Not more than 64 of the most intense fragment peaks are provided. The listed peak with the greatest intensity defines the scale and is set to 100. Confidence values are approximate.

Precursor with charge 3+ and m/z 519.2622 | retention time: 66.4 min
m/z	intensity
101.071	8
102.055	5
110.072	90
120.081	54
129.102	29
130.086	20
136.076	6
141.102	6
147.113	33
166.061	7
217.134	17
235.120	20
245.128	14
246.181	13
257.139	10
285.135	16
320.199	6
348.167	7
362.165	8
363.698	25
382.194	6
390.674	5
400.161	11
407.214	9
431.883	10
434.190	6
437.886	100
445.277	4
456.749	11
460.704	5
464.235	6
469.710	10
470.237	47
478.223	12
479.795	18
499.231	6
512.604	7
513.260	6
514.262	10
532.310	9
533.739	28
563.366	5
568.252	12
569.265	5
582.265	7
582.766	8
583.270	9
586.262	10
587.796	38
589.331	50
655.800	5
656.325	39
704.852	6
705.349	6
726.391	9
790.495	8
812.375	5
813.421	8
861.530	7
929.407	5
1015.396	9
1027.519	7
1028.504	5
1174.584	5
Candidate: FPHFDVSHGSAQVK
Confidence in the match: confident
Theoretical neutral mass: 1554.7579 Da
Precursor mass error: +4.4 ppm
Explained intensity: 77%
Bond coverage: 12 of 13
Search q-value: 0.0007
Precursor neutral mass: 1554.765 Da
Specificity: one end was not made by the enzyme
Assignments: 147.113 [y1 +K]; 246.181 [y2 +V]; 445.277 [y4 +AQ]; 532.310 [y5 +S]; 589.331 [y6 +G]; 726.391 [y7 +H]; 363.698 [y7(2+)]; 813.421 [y8 +S]; 407.214 [y8(2+)]; 456.749 [y9(2+) +V]; 1027.519 [y10 +D]; 514.262 [y10(2+)]; 1174.584 [y11 +F]; 587.796 [y11(2+)]; 656.325 [y12(2+) +H]; 437.886 [y12(3+)]; 704.852 [y13(2+) +P]; 470.237 [y13(3+)]; 245.128 [b2 +FP]; 655.800 [b12(2+)]; 129.102 [y1-H2O]; 130.086 [y1-NH3]; 812.375 [b7-H2O]; 582.766 [b11-H2O(2+)]; 217.134 [a2]; 513.260 [p-H2O(3+)]; 235.120 [internal PH]; 257.139 [internal HF-CO]; 285.135 [internal HF]; 400.161 [internal HFD]; 499.231 [internal HFDV]; 101.071 [imm. Q]; 110.072 [imm. H]; 120.081 [imm. F]; 583.270 [b11-H2O(2+) iso1]; 705.349 [y13(2+) iso1]

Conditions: The sample is from Mus musculus. The sample: genotype: wild type; health: healthy. The sample was digested using trypsin. Precursors were fragmented using HCD; instrument: Q Exactive HF-X.